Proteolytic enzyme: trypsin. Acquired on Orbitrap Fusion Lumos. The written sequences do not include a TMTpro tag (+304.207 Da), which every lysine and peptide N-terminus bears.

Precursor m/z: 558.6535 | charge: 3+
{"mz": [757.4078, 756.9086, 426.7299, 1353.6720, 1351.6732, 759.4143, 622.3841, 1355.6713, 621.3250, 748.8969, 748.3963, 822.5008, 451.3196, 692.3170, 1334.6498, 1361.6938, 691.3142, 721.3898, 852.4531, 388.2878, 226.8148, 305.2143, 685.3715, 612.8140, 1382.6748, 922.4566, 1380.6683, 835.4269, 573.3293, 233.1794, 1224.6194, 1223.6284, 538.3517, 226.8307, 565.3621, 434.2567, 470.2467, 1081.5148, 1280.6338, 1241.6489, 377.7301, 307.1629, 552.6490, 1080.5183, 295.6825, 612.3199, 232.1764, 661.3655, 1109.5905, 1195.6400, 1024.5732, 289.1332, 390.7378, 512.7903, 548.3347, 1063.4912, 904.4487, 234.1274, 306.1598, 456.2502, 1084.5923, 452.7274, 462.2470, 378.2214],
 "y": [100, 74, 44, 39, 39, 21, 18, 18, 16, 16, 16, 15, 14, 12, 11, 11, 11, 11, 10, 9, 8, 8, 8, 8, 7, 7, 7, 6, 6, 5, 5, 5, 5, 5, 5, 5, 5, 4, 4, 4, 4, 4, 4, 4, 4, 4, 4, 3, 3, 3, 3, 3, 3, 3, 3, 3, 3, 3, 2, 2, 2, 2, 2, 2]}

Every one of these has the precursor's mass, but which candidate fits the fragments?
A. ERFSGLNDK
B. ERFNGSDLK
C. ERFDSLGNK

Candidate C.

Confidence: high, 99%
Fragment ions:
451.32,y1
565.36,y2
622.38,y3
822.50,y5
1084.59,y7
434.26,b1
295.68,b2^2+
852.45,b4
426.73,b4^2+
470.25,b5^2+
1109.59,b7
1223.63,b8
612.32,b8^2+
548.33,y2-NH3
573.33,b2-NH3
835.43,b4-NH3
922.46,b5-NH3
1195.64,a8
552.65,precursor-H2O^3+
305.21,tag ion